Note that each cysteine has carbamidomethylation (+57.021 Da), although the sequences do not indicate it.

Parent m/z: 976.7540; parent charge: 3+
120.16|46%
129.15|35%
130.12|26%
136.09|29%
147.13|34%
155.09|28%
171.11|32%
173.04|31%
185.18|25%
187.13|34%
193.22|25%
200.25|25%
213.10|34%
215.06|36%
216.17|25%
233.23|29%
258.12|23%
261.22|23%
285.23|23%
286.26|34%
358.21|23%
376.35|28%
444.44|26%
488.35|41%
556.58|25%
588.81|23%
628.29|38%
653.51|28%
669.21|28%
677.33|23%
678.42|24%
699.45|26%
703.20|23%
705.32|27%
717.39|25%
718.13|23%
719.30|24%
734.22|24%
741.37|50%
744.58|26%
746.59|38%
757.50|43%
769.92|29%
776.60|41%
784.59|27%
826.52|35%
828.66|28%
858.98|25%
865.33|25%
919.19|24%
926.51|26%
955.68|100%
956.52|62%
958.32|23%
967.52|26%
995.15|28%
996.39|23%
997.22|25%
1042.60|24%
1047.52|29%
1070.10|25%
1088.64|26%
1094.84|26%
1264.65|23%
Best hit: HM[+15.9949]DDIISGEFSNEMMKDWENQDLK (confidence 0.98)
Modified residues: oxidation on M2
Formula: C123H186N32O45S3
Calculated monoisotopic mass: 2927.2412 Da
Precursor mass error: -0.3 ppm
Intensity explained: 20%
Bond coverage: 8 of 23
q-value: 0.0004
Measured neutral mass: 2927.240 Da
Order not fixed by the main ion series: H1-M2, S7-E9, F10-E13, M14-K16, D17-L23
Identified fragments: y1 147.13; y8 1047.52; y15(2+) 958.32; y18(2+) 1094.84; b2 285.23; b4(2+) 258.12; b5 628.29; b6 741.37; b13(2+) 746.59; y1-H2O 129.15; y3-NH3 358.21; Imm-F 120.16

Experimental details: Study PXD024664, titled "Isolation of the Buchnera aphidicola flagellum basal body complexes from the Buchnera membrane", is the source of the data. The sample is from Buchnera aphidicola str. APS (Acyrthosiphon pisum). Sample conditions: strain: APS (symbiont of Acyrthosiphon pisum); material: Buchnera cells isolated from pea aphids; host: Acyrthosiphon pisum line LSR1, 4th instar. Protease: trypsin. The peptides were measured on Orbitrap Fusion. Expect fragment mass errors of up to 0.5 m/z.